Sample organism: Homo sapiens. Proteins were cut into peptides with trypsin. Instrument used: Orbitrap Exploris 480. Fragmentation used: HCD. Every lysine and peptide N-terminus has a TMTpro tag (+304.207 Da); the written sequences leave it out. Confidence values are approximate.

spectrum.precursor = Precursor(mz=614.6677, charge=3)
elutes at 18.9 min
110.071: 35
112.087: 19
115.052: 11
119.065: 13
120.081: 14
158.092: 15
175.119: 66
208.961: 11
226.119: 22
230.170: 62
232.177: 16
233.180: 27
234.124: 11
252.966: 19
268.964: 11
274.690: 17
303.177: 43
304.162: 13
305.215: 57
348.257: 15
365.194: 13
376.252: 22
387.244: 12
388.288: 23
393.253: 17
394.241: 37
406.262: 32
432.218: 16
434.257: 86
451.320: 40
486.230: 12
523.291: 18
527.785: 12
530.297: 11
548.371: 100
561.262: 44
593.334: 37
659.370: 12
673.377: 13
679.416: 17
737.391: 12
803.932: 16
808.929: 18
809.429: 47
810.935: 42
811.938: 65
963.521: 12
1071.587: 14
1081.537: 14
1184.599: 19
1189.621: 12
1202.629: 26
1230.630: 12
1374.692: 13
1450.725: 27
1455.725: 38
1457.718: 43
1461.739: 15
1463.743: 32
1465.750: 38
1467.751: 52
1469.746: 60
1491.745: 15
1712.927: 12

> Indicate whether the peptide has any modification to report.
Yes. Reportable: oxidation on M6.

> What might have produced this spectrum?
{"EPQRGM(ox)GSMPK": "highly likely"}

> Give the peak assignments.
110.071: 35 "?"
112.087: 19 "imm(R-17)"
115.052: 11 "?"
119.065: 13 "?"
120.081: 14 "?"
158.092: 15 "?"
175.119: 66 "?"
208.961: 11 "?"
226.119: 22 "?"
230.170: 62 "?"
232.177: 16 "?"
233.180: 27 "?"
234.124: 11 "?"
252.966: 19 "?"
268.964: 11 "?"
274.690: 17 "y2^2"
303.177: 43 "?"
304.162: 13 "?"
305.215: 57 "intact tag"
348.257: 15 "?"
365.194: 13 "?"
376.252: 22 "?"
387.244: 12 "?"
388.288: 23 "?"
393.253: 17 "?"
394.241: 37 "?"
406.262: 32 "a1"
432.218: 16 "?"
434.257: 86 "b1"
451.320: 40 "y1"
486.230: 12 "?"
523.291: 18 "?"
527.785: 12 "?"
530.297: 11 "?"
548.371: 100 "y2"
561.262: 44 "?"
593.334: 37 "precursor-64^3"
659.370: 12 "b3"
673.377: 13 "?"
679.416: 17 "y3"
737.391: 12 "?"
803.932: 16 "?"
808.929: 18 "?"
809.429: 47 "?"
810.935: 42 "?"
811.938: 65 "?"
963.521: 12 "y7-64"
1071.587: 14 "?"
1081.537: 14 "?"
1184.599: 19 "?"
1189.621: 12 "?"
1202.629: 26 "?"
1230.630: 12 "b9-64"
1374.692: 13 "?"
1450.725: 27 "?"
1455.725: 38 "?"
1457.718: 43 "?"
1461.739: 15 "?"
1463.743: 32 "?"
1465.750: 38 "?"
1467.751: 52 "?"
1469.746: 60 "?"
1491.745: 15 "?"
1712.927: 12 "?"

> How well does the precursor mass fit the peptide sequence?
The error is +1.5 ppm relative to the theoretical m/z of 614.6668.